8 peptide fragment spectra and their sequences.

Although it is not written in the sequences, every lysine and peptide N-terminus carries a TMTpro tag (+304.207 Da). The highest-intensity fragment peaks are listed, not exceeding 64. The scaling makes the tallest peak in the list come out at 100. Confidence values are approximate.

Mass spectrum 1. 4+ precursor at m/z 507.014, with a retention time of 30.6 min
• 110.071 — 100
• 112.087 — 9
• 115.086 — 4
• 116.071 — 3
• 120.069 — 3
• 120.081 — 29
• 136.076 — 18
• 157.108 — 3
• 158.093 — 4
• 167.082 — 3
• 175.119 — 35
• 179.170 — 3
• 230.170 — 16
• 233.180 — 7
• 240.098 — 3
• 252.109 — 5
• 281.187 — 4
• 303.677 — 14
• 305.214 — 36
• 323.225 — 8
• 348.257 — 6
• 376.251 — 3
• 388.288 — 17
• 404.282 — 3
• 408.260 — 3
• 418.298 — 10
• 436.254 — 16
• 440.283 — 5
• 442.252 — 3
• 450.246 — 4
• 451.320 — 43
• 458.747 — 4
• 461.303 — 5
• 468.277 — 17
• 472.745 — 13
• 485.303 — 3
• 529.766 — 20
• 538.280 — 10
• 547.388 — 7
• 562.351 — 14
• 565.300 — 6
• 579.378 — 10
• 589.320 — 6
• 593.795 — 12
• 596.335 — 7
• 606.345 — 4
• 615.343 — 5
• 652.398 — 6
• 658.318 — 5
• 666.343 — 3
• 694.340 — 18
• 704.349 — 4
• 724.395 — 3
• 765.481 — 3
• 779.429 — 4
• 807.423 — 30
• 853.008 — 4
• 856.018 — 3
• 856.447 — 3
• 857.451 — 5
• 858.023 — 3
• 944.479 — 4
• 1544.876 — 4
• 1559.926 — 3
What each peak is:
451.320  y(1) +K
579.378  y(2) +Q
436.254  b(1) +M
565.300  b(2) +E
694.340  b(3) +E
807.423  b(4) +L
944.479  b(5) +H
472.745  b(5)^2
529.766  b(6)^2 +N
593.795  b(7)^2 +Q
658.318  b(8)^2 +E
562.351  y(2)-NH3
408.260  a(1)
666.343  a(3)
779.429  a(4)
252.109  internal HN
110.071  Imm-H
305.214  intact tag
Putative IDs:
1. MEELHNQEMQK: 99%
Modifications: only the fixed ones | Molecular formula: C73[13C]14H143N19[15N]4O27S2 | Theoretical neutral mass: 2024.0316 Da | Matched intensity: 51%

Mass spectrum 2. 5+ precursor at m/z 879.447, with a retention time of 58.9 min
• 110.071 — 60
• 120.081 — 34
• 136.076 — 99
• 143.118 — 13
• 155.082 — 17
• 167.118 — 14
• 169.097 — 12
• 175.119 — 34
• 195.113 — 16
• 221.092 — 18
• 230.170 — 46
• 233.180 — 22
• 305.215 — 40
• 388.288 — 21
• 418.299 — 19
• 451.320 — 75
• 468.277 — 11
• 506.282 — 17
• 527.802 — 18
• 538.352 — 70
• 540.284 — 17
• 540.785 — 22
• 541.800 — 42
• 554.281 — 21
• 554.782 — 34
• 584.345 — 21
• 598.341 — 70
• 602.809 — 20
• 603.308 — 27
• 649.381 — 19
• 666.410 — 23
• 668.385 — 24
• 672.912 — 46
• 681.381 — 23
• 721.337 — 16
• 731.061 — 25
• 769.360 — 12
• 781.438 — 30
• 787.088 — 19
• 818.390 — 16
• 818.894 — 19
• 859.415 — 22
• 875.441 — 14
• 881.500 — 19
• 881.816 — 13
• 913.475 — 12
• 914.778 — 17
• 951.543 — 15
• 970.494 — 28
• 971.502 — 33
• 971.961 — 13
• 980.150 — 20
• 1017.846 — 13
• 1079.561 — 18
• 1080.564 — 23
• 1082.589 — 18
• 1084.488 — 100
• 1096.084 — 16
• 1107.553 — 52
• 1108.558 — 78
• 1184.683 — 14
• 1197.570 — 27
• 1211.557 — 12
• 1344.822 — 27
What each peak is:
451.320  y(1) +K
538.352  y(2) +S
666.410  y(3) +Q
781.438  y(4) +D
951.543  y(6) +GL
468.277  b(1) +Y
913.475  b(5)
970.494  b(6) +G
1107.553  b(7) +H
554.281  b(7)^2
602.809  b(8)^2 +P
649.381  y(3)-NH3
598.341  y(8)-H2O^2
1079.561  a(7)
110.071  Imm-H
136.076  Imm-Y
305.215  intact tag
603.308  b(8)^2 M+1
971.502  b(6) M+1
1080.564  a(7) M+1
Putative IDs:
1. YGPQYGHPPPPPPPPEYGPHADSPVLMVYGLDQSK: 90%
Modifications: only the fixed ones | Molecular formula: C192[13C]14H300N44[15N]4O56S | Theoretical neutral mass: 4392.2175 Da | Matched intensity: 41%

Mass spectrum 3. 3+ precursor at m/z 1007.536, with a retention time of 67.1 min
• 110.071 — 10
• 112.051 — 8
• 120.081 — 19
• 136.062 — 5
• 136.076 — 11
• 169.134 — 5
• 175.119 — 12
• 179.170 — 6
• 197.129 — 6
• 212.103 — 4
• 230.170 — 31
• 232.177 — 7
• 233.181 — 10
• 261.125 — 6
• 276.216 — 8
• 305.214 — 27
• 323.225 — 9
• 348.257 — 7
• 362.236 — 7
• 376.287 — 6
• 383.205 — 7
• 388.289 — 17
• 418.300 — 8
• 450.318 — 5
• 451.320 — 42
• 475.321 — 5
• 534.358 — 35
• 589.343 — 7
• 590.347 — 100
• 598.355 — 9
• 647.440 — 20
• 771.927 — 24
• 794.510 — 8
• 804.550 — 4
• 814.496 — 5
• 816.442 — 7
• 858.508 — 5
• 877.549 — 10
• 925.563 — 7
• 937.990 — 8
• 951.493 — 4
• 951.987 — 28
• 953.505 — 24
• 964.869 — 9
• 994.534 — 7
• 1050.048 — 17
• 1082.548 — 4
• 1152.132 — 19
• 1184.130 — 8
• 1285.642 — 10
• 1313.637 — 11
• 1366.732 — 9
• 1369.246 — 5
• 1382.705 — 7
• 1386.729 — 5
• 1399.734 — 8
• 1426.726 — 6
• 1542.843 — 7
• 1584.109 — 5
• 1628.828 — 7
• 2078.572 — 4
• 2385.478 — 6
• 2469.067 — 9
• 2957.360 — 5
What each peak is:
451.320  y(1) +K
598.355  y(2) +M[Oxidation]
858.508  y(4) +FL
362.236  b(1) +G
475.321  b(2) +L
590.347  b(3) +D
816.442  b(5) +PE
1542.843  b(12)
771.927  b(12)^2
951.987  b(16)^2
1285.642  b(21)^2
534.358  y(2)-CH4SO
647.440  y(3)-CH4SO
794.510  y(4)-CH4SO
383.205  internal PER
120.081  Imm-F
305.214  intact tag
Putative IDs:
1. GLDPERIIGATDSSGELM[Oxidation]FLM[Oxidation]K: 90%
Modifications: oxidation on M18 and oxidation on M21 | Molecular formula: C119[13C]14H220N28[15N]4O42S2 | Theoretical neutral mass: 3019.5855 Da | Matched intensity: 48%

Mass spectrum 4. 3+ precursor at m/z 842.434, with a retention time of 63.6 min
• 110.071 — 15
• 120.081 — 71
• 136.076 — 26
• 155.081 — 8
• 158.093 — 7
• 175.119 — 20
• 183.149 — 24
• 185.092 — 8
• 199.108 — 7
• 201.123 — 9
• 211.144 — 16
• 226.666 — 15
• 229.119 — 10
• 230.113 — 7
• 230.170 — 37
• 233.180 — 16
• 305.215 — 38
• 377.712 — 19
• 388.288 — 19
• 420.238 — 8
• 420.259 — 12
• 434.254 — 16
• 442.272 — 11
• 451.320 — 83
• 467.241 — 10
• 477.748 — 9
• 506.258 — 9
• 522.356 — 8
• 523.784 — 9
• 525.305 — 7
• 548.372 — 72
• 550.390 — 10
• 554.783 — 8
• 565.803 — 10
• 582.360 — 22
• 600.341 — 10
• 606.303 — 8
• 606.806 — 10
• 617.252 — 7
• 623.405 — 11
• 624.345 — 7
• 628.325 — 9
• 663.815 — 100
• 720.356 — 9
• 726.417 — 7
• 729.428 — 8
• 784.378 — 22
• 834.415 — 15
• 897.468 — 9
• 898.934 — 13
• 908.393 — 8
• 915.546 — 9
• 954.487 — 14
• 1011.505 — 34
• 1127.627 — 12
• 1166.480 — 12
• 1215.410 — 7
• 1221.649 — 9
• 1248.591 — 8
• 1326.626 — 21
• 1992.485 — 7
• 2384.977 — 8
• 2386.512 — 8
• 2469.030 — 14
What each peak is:
451.320  y(1) +K
582.360  y(2) +M
729.428  y(3) +F
600.341  y(7)^2
420.238  b(1) +D
606.303  b(7)^2
1326.626  b(8) +D
663.815  b(8)^2
720.356  b(9)^2 +L
834.415  b(11)^2 +ID
898.934  b(12)^2 +E
120.081  Imm-F
136.076  Imm-Y
305.215  intact tag
606.806  b(7)^2 M+1
Putative IDs:
1. DRTQQYDDLIDEFMK: 99%
Modifications: only the fixed ones | Molecular formula: C98[13C]14H175N23[15N]4O36S | Theoretical neutral mass: 2524.2765 Da | Matched intensity: 40%

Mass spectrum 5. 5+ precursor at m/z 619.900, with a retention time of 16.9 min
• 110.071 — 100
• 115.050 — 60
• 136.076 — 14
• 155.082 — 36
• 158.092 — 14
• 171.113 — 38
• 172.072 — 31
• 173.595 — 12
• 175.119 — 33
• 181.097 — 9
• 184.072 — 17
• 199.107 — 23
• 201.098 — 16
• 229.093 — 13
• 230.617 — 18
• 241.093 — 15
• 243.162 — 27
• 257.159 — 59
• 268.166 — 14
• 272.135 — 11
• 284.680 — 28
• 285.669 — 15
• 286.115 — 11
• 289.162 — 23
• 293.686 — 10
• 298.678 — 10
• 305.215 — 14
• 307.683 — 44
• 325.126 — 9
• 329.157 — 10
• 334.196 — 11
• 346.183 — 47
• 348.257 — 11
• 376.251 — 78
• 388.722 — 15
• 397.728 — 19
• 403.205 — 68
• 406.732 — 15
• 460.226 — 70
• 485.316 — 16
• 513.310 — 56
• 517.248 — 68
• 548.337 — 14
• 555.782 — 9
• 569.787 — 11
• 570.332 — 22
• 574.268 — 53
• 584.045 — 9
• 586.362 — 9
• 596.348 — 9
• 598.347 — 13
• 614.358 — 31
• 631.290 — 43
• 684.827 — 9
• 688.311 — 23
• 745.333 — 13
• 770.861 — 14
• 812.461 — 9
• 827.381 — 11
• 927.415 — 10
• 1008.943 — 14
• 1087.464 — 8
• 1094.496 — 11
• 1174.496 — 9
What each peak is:
175.119  y(1) +R
289.162  y(3) +GG
346.183  y(4) +G
173.595  y(4)^2
403.205  y(5) +G
460.226  y(6) +G
230.617  y(6)^2
517.248  y(7) +G
574.268  y(8) +G
631.290  y(9) +G
688.311  y(10) +G
745.333  y(11) +G
1087.464  y(17)
1174.496  y(18) +S
927.415  y(24)^2
1008.943  y(25)^2 +Y
376.251  b(1) +A
513.310  b(2) +H
257.159  b(2)^2
614.358  b(3) +T
307.683  b(3)^2
812.461  b(5) +PT
406.732  b(5)^2
158.092  y(1)-NH3
272.135  y(3)-NH3
329.157  y(4)-NH3
596.348  b(3)-H2O
298.678  b(3)-H2O^2
397.728  b(5)-H2O^2
348.257  a(1)
485.316  a(2)
586.362  a(3)
115.050  internal GG
155.082  internal PG
171.113  internal GI
172.072  internal GGG
181.097  internal TP-H2O
199.107  internal TP
229.093  internal GGGG
268.166  internal PGI
110.071  Imm-H
136.076  Imm-Y
305.215  intact tag
Putative IDs:
1. AHTPTPGIYMGRPTHSGGGGGGGGGGGGGGGGR: 99%
Modifications: only the fixed ones | Molecular formula: C121[13C]7H200N44[15N]2O42S | Theoretical neutral mass: 3094.4824 Da | Matched intensity: 81%

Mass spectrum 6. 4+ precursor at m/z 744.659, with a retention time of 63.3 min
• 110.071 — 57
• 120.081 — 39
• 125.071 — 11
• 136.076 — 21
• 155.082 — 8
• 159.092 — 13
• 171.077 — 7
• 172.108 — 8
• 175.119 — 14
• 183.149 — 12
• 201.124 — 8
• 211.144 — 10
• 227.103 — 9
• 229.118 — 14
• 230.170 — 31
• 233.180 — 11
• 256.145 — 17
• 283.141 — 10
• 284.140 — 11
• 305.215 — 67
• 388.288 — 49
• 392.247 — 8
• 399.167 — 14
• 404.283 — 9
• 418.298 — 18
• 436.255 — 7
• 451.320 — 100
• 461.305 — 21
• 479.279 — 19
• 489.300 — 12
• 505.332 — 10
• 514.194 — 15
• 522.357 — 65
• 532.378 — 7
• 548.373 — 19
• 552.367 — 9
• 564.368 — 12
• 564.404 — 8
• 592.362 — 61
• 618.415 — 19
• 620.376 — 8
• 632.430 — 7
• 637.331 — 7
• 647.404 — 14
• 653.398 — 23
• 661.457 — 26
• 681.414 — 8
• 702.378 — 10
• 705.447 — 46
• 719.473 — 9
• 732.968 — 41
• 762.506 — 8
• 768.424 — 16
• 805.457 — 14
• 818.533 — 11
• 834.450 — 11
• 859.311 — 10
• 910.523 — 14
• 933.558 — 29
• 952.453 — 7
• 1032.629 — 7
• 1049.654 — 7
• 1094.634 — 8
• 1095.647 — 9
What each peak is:
451.320  y(1) +K
522.357  y(2) +A
653.398  y(3) +M
768.424  y(4) +D
392.247  b(1) +S
479.279  b(2) +S
592.362  b(3) +I
705.447  b(4) +L
818.533  b(5) +L
933.558  b(6) +D
1032.629  b(7) +V
732.968  b(8)^2 +K
505.332  y(2)-NH3
564.368  a(3)
399.167  internal PWD
514.194  internal PWDD
647.404  internal DVK
159.092  Imm-W
305.215  intact tag
Putative IDs:
1. SSILLDVKPWDDETDMAK: 99%
Modifications: only the fixed ones | Molecular formula: C114[13C]21H218N24[15N]6O41S | Theoretical neutral mass: 2974.6143 Da | Matched intensity: 47%

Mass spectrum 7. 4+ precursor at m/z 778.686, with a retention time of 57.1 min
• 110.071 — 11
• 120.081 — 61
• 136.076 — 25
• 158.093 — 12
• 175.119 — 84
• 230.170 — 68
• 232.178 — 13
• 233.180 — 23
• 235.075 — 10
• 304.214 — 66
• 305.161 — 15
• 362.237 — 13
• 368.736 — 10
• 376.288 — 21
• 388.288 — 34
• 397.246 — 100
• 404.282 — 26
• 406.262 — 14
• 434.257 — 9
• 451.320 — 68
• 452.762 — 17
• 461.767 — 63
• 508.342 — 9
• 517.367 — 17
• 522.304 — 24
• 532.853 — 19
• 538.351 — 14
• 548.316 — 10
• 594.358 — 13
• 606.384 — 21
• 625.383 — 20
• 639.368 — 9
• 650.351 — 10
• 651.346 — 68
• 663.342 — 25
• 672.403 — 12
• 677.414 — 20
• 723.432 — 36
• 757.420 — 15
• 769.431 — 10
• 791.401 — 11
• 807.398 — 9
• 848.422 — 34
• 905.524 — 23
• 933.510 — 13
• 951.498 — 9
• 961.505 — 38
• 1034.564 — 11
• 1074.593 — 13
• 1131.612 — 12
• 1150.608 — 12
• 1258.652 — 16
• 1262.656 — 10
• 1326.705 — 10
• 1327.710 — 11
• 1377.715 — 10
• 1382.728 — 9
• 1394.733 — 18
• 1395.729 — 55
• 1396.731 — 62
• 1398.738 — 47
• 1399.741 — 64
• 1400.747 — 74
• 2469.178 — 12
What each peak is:
451.320  y(1) +K
508.342  y(2) +G
723.432  y(5) +GTG
650.351  y(10)^2
404.282  b(1) +V
517.367  b(2) +I
532.853  b(4)^2 +KD
606.384  b(5)^2 +F
1034.564  y(8)-NH3
376.288  a(1)
120.081  Imm-F
Putative IDs:
1. VIKDFMIQGGDFTRGDGTGGK: 90%
Modifications: only the fixed ones | Molecular formula: C119[13C]21H226N30[15N]6O40S | Theoretical neutral mass: 3110.7004 Da | Matched intensity: 17%

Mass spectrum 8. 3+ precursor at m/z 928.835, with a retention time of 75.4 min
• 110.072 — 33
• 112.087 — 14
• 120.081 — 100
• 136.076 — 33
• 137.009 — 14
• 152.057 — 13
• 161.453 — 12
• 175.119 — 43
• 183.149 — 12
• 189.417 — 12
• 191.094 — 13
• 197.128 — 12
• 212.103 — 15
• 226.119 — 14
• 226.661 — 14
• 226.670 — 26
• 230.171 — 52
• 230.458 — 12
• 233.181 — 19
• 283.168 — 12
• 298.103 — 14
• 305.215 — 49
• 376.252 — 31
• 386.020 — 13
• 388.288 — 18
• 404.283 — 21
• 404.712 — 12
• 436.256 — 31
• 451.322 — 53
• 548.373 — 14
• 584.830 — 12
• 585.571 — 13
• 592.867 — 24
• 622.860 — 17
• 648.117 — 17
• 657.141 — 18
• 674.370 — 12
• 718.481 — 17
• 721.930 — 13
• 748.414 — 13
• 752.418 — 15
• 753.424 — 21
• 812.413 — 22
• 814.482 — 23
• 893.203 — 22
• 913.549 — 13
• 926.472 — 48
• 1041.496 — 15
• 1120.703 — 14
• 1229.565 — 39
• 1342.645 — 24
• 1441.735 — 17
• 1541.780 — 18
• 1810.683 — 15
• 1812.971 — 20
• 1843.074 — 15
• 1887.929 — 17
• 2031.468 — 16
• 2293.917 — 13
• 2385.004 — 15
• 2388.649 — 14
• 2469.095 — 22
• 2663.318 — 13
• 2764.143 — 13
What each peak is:
175.119  y(1) +R
926.472  y(8)
1041.496  y(9) +D
1229.565  y(11) +GM
1342.645  y(12) +I
376.252  b(1) +A
812.413  b(5)
622.860  b(6)^2 +K
721.930  b(8)^2 +VV
112.087  Imm-R-NH3
120.081  Imm-F
136.076  Imm-Y
305.215  intact tag
Putative IDs:
1. AGYTDKVVIGMDVAASEFFR: 90%
Modifications: only the fixed ones | Molecular formula: C114[13C]14H200N26[15N]4O36S | Theoretical neutral mass: 2783.4813 Da | Matched intensity: 33%

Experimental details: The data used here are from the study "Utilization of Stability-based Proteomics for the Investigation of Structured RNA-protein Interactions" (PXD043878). Organism(s): Homo sapiens. The sample: strain: LNCaP; material: nuclear lysate. Digestion enzyme: trypsin. Run on Orbitrap Exploris 480, fragmented with HCD.